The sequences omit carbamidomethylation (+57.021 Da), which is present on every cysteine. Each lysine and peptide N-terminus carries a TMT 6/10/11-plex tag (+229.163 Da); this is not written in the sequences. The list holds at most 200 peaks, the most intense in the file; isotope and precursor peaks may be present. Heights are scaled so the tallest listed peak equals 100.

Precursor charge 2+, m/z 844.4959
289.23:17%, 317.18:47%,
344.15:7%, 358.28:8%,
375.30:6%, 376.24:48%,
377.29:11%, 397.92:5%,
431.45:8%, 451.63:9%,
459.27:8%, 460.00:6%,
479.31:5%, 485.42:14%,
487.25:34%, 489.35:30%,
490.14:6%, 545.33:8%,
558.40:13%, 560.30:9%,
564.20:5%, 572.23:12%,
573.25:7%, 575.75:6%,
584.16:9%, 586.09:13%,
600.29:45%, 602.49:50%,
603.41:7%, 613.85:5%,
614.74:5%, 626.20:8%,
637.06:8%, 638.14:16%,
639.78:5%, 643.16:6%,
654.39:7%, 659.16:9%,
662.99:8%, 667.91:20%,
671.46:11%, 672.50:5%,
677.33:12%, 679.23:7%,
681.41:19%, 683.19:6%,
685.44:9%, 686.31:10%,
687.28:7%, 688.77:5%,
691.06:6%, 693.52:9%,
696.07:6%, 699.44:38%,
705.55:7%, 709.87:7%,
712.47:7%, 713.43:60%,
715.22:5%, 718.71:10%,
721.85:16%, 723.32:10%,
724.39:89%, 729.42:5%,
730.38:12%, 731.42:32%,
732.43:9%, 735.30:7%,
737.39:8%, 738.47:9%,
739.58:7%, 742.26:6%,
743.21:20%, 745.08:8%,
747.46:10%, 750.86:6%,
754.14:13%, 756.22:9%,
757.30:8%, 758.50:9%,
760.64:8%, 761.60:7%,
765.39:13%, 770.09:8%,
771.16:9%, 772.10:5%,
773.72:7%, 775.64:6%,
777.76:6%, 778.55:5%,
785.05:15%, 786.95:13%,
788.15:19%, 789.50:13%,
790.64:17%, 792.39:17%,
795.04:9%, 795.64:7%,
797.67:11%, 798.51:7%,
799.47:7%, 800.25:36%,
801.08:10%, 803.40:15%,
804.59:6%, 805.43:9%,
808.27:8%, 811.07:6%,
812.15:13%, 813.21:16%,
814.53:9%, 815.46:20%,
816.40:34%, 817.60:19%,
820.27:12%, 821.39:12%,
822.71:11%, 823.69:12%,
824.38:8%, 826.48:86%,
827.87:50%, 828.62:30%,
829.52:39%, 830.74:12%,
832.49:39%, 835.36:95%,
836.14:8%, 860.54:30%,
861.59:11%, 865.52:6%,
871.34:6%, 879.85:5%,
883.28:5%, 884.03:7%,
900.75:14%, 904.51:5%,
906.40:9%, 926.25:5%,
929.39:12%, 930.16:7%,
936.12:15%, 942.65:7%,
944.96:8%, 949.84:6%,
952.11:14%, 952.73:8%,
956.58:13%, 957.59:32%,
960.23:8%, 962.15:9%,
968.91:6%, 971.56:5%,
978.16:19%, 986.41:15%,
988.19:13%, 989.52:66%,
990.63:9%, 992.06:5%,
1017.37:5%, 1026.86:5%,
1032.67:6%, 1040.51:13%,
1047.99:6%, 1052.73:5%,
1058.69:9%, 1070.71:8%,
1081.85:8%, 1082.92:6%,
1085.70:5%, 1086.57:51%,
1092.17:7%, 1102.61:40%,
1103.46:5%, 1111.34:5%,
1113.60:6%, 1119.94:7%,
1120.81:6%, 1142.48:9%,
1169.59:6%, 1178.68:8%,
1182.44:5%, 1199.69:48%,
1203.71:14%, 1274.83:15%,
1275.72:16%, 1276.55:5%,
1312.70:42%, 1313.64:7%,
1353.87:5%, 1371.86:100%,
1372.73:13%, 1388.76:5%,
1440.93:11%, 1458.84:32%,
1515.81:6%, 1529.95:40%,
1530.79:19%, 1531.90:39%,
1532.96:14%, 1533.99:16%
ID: SPATIEEELIK
Match confidence: very high
Modified residues: only the fixed ones
Chemical formula: C70[13C]8H132N14[15N]2O24
Calculated monoisotopic mass: 1686.9809 Da
Mass error: -2.2 ppm
Intensity explained: 31%
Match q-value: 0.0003
Order not fixed by the main ion series: none
Interpreted peaks:
m/z 289.23: a1+
m/z 317.18: b1+
m/z 358.28: y1-H2O+
m/z 376.24: y1+
m/z 377.29: y1+ isotope
m/z 485.42: b3+
m/z 489.35: y2+
m/z 558.40: a4+
m/z 602.49: y3+ or y8++
m/z 681.41: b5-H2O+
m/z 699.44: b5+
m/z 731.42: y4+
m/z 732.43: y4+ isotope
m/z 835.36: precursor-H2O++
m/z 860.54: y5+
m/z 861.59: y5+ isotope
m/z 957.59: b7+
m/z 971.56: y6-H2O+
m/z 989.52: y6+
m/z 990.63: y6+ isotope
m/z 1086.57: b8+
m/z 1102.61: y7+
m/z 1103.46: y7+ isotope
m/z 1199.69: b9+
m/z 1203.71: y8+
m/z 1274.83: y9+
m/z 1312.70: b10+
m/z 1313.64: b10+ isotope
m/z 1371.86: y10+
m/z 1372.73: y10+ isotope

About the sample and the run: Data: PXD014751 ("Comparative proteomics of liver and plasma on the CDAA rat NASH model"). The sample was sourced from Rattus norvegicus. Experimental condition: strain: Han Wistar (RjHan:WI); time: 12 weeks on diet; diet: CDAA and CSAA animals mixed in one TMT plex. Enzymatic digestion was performed using trypsin. Peptides were fragmented with CID and the spectra were recorded on Orbitrap Fusion Lumos. Fragment masses are of low resolution, good to about 0.5 m/z.